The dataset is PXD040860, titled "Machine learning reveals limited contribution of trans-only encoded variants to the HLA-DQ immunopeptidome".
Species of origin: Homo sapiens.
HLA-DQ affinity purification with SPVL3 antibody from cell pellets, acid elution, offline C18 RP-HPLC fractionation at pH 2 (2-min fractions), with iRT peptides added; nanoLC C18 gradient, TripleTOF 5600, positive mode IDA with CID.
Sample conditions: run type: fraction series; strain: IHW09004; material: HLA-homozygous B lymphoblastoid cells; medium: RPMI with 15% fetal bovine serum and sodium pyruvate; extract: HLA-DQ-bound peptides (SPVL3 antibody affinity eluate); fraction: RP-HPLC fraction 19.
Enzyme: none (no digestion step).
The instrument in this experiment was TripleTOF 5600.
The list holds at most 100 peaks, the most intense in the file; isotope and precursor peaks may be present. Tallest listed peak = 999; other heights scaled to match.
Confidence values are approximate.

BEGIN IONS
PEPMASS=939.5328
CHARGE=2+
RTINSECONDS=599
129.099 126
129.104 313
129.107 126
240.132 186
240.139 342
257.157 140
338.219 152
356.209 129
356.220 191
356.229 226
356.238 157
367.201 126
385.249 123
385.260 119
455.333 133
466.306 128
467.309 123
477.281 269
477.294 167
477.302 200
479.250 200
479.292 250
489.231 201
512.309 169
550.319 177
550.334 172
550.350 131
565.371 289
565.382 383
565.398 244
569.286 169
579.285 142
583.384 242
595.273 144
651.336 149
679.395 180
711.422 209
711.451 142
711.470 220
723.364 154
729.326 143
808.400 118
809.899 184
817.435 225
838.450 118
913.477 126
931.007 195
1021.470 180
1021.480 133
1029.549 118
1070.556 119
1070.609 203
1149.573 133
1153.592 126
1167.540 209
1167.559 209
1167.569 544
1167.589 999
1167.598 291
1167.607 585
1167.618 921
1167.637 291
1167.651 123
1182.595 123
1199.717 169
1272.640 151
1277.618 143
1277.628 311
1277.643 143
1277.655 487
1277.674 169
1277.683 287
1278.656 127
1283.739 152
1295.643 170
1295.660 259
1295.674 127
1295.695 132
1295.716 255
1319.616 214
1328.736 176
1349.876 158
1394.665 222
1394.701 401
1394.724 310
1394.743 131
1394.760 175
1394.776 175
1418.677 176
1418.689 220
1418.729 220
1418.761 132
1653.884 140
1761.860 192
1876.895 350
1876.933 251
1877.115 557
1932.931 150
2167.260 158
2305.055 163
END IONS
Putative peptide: VKQKVQPYLDEFQKK
Est. probability: 0.99
Next best: none found
Modifications: none
Molecular formula: C87H140N22O24
Backbone bonds with an ion: 6 of 14
Protein match: Apolipoprotein A-I (APOA1, P15497)
Position in protein: 116-130
Protein's organism: Bos taurus
Residues whose order the peaks leave open: V1-Q3, Y8-E11, F12-K15
Identified fragments: 338.219 (b3-H2O), 356.229 (b3), 466.306 (b4-H2O), 477.281 (b8-H2O²⁺), 550.334 (y4), 565.382 (b5-H2O), 583.384 (b5), 711.451 (b6), 817.435 (y13-NH3²⁺), 931.007 (precursor-NH3²⁺), 1070.556 (y8), 1149.573 (y9-H2O), 1167.607 (y9), 1277.655 (y10-H2O), 1278.656 (y10-H2O isotope), 1295.660 (y10), 1328.736 (b11), 1394.724 (y11)